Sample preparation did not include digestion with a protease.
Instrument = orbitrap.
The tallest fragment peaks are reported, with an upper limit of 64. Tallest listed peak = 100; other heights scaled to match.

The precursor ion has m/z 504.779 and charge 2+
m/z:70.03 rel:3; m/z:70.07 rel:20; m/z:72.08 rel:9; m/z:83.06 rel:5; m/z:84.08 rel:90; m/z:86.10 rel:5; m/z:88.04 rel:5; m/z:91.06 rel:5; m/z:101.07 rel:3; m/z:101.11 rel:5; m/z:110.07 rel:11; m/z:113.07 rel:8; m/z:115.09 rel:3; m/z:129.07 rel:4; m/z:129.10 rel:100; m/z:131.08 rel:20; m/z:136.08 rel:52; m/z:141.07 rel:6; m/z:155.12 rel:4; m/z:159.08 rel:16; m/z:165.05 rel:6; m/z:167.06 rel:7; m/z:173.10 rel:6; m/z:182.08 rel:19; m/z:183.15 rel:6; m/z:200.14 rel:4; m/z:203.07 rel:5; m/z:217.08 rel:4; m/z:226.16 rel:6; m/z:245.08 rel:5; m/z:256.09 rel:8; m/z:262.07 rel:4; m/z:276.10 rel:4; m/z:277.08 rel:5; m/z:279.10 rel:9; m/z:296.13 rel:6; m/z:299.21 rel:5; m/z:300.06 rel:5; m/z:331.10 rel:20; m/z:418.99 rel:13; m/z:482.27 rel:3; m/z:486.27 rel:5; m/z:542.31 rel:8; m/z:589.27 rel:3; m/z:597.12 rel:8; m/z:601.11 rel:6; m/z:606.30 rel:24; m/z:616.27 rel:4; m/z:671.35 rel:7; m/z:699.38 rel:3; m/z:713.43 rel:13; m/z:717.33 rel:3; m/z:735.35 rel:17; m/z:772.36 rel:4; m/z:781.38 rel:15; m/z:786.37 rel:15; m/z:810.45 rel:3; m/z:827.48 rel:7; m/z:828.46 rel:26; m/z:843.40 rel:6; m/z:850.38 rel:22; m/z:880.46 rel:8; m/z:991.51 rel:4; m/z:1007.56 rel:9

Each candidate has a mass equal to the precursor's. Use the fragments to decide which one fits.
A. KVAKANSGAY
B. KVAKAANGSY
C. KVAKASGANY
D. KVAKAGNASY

C (KVAKASGANY). Totals of matched b and y ions: 5 for A, 5 for B, 7 for C and 5 for D.

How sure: 0.99
Fragment assignments:
| m/z | ion |
|---|---|
| 72.08 | immonium V |
| 84.08 | immonium K-NH3 |
| 101.11 | a1 |
| 136.08 | immonium Y |
| 182.08 | y1 |
| 279.10 | y2-NH3 |
| 296.13 | y2 |
| 299.21 | b3 |
| 713.43 | b8 |
| 781.38 | y8 |
| 810.45 | b9-NH3 |
| 827.48 | b9 |
| 880.46 | y9 |
Probably co-isolated: ASDEGRVQM[+15.9949] (2+), giving b2 159.08, y5 606.30, b6 616.27, y6 735.35, b8 843.40, y7 850.38